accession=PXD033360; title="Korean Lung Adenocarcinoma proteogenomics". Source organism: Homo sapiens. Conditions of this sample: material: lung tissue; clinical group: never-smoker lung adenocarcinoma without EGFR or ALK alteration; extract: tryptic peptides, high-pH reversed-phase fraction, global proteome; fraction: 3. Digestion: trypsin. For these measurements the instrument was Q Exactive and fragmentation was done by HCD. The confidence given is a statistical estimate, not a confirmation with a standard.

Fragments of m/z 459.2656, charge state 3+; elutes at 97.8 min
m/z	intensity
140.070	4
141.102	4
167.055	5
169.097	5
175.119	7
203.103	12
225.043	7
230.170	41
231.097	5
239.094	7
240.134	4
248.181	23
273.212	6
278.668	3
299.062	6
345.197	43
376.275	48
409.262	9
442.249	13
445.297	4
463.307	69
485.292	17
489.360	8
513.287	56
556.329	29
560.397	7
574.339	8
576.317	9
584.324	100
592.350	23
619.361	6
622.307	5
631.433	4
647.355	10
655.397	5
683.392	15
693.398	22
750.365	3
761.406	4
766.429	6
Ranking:
1. (tmt)-DPAAVTESK(tmt) 99%
Modifications: a TMT 6/10/11-plex tag on the N-terminus and a TMT 6/10/11-plex tag on K9
Molecular formula: C54[13C]8H104N12[15N]2O20
Explained intensity: 80%
Bonds covered: 8 of 8
From protein: Signal peptide peptidase (HM13, Q8TCT9)
Protein's organism: Homo sapiens
Stretches of unproven order: none
Peaks accounted for: 376.275 y1, 463.307 y2, 592.350 y3, 693.398 y4, 345.197 b1, 442.249 b2, 513.287 b3, 584.324 b4, 683.392 b5, 445.297 y2-H2O, 574.339 y3-H2O, 766.429 b6-H2O, 485.292 a3, 556.329 a4, 655.397 a5, 141.102 internal PA-CO, 169.097 internal PA, 203.103 internal TE-CO, 231.097 internal TE, 240.134 internal PAA, 230.170 intact tag